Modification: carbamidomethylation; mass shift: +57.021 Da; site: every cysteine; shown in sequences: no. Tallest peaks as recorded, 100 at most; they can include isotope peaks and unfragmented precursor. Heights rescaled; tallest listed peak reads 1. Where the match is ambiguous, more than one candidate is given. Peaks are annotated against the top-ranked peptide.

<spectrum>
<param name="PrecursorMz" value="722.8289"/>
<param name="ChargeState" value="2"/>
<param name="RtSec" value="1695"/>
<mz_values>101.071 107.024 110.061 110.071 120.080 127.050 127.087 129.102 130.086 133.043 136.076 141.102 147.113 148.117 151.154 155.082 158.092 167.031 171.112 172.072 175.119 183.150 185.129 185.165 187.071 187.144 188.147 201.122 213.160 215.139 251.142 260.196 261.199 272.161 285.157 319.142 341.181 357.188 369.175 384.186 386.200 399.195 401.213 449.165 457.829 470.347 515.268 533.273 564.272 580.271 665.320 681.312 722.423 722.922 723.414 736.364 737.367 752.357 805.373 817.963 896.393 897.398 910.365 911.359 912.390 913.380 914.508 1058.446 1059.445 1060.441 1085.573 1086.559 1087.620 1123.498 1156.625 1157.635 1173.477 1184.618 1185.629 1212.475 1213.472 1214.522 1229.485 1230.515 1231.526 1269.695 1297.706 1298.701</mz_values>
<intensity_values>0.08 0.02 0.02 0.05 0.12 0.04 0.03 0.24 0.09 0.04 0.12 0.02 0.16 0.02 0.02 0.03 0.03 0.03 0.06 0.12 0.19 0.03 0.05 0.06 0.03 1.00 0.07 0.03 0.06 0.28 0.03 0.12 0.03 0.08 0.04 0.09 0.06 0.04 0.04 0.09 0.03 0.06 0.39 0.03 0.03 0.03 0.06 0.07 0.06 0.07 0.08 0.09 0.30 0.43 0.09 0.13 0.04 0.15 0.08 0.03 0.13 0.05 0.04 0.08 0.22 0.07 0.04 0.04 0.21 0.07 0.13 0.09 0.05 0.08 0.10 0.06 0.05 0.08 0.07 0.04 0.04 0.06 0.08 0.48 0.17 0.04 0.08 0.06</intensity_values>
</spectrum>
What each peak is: no assignments
Candidate: unassigned
Measured neutral mass: 1443.643 Da

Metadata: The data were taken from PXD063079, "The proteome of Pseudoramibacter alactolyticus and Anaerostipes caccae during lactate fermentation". Species in the dataset: Anaerostipes caccae and Pseudoramibacter alactolyticus. Experimental condition: material: cells; time: mid-exponential phase. Proteins were subjected to digestion with trypsin. Acquisition details: instrument Q Exactive, fragmentation HCD.